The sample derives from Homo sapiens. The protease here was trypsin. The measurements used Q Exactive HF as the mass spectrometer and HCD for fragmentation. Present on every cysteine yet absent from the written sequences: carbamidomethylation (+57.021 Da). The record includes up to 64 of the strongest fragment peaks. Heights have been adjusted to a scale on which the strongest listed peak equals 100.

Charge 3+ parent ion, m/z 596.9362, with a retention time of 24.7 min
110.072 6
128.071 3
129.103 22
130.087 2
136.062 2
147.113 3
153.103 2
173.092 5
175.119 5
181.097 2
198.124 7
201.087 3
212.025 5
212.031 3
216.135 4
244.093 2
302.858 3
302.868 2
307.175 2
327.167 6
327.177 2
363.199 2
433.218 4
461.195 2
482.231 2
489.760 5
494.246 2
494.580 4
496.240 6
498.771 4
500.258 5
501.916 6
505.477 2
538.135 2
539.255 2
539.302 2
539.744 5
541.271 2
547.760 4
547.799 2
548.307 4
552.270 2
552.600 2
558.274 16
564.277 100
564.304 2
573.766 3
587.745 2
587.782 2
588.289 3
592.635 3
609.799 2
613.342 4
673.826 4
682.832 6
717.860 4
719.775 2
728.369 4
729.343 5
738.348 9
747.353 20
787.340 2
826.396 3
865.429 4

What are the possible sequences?
* S[Phospho]KEEQELHDIHSTR: very strong, 99%

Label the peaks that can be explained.
110.072,H immonium
175.119,y1
198.124,b2-H3PO4
307.175,y5 2+
327.167,b3-H3PO4
363.199,y3
433.218,y7 2+
482.231,b8-H3PO4 2+
489.760,y8 2+
500.258,y4
539.744,b9-H3PO4 2+
541.271,y13 3+
564.277,parent-H3PO4 3+
609.799,y10-NH3 2+
613.342,y5
673.826,y11-H2O 2+
682.832,y11 2+
728.369,y6
738.348,y12-H2O 2+
747.353,y12 2+
826.396,b7-H3PO4
865.429,y7